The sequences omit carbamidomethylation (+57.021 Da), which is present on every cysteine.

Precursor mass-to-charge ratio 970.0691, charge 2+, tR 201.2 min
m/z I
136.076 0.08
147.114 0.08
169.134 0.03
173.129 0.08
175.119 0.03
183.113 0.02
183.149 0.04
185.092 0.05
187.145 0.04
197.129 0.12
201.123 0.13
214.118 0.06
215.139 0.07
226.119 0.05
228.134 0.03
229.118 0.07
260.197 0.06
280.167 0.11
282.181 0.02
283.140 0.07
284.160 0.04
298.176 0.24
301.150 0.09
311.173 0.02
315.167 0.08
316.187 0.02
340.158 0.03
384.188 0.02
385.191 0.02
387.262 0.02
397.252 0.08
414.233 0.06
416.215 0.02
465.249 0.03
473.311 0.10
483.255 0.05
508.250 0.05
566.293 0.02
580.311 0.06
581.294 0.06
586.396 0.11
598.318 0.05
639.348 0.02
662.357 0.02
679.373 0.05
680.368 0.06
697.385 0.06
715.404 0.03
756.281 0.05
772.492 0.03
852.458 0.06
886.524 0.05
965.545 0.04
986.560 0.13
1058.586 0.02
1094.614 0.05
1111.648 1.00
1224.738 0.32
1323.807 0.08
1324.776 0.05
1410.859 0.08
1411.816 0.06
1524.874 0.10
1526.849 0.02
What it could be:
* ITTVNSVLPQNSVLGGVLK (confidence 99%)
Elemental formula: C86H151N23O27
Calculated monoisotopic mass: 1938.1150 Da
Error: +4.5 ppm
Backbone bonds with an ion: 13 of 18
Organism: Homo sapiens
Precursor neutral mass: 1938.124 Da
Peak assignments:
147.11	y1
173.13	TV-CO internal
183.11	TV-H2O internal
187.15	a2
197.13	b2-H2O
201.12	TV internal
214.12	VN internal
215.14	b2
226.12	PQ internal
228.13	LGG internal
260.20	y2
283.14	VNS-H2O internal
298.18	b3-H2O
301.15	VNS internal
315.17	TVN internal
316.19	b3
397.25	b4-H2O
414.23	NSVL internal
416.22	TTVN internal
473.31	y5
586.40	y6
598.32	b6-H2O
639.35	PQNSVL internal
697.39	b7-H2O
715.40	b7
772.49	y8
886.52	y9
1094.61	y11-NH3
1111.65	y11
1224.74	y12
1323.81	y13
1410.86	y14
1524.87	y15

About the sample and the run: Sampled organism(s): Homo sapiens. Recorded for this sample: material: cell line; strain: CAOV3. Proteins were subjected to digestion with trypsin. The fragments were produced by HCD.